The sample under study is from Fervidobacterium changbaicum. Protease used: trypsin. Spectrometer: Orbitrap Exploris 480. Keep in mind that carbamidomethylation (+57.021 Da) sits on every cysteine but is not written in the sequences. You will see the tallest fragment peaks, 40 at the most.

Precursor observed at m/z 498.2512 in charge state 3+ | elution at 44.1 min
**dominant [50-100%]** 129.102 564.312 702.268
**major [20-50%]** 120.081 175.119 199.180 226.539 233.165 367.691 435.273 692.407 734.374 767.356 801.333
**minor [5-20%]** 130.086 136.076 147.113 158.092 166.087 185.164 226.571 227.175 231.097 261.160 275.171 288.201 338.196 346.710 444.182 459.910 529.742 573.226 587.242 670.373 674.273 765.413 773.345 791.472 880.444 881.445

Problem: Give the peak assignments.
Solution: [(175.12, "y1"), (288.20, "y2"), (435.27, "y3"), (564.31, "y4"), (692.41, "y5"), (346.71, "y5++"), (791.47, "y6"), (459.91, "y11+++"), (444.18, "b4"), (573.23, "b5"), (702.27, "b6"), (801.33, "b7"), (529.74, "b9++"), (158.09, "y1-NH3"), (338.20, "y5-NH3++"), (674.27, "a6"), (773.35, "a7"), (233.17, "int. FL-CO"), (261.16, "int. FL"), (120.08, "F immonium")]

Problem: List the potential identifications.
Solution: DGRDEEVKEFLR - 0.99